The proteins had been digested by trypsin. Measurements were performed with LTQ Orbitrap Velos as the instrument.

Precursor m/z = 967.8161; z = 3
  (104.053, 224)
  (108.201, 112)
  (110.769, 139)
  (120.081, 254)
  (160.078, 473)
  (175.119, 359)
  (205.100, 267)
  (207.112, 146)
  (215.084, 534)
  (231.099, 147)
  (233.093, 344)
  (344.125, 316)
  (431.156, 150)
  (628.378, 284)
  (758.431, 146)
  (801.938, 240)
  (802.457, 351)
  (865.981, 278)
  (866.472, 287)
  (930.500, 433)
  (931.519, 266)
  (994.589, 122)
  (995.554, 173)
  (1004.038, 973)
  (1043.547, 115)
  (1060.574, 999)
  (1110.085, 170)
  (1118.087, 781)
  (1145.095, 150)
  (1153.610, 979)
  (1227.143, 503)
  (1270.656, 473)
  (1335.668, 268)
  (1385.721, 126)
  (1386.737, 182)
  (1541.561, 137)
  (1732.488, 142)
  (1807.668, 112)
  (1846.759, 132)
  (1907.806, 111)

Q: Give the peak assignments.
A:
* 175.119 = y(1)
* 628.378 = y(6)
* 1060.574 = y(9)
* 758.431 = y(13)++
* 801.938 = y(14)++
* 865.981 = y(15)++
* 930.500 = y(16)++
* 1004.038 = y(17)++
* 1118.087 = y(19)++
* 1153.610 = y(20)++
* 1227.143 = y(21)++
* 1270.656 = y(22)++
* 1385.721 = y(24)++
* 233.093 = b(2)
* 1043.547 = y(9)-NH3
* 1145.095 = y(20)-NH3++
* 215.084 = b(2)-H2O
* 344.125 = b(3)-H2O
* 431.156 = b(4)-H2O
* 205.100 = a(2)
* 231.099 = int TE
* 104.053 = immonium M
* 120.081 = immonium F

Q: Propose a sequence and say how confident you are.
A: MTESFADLFEQSLQTLEFRPGSIVR
Chance of being right: 99%
Lower-ranked matches: none close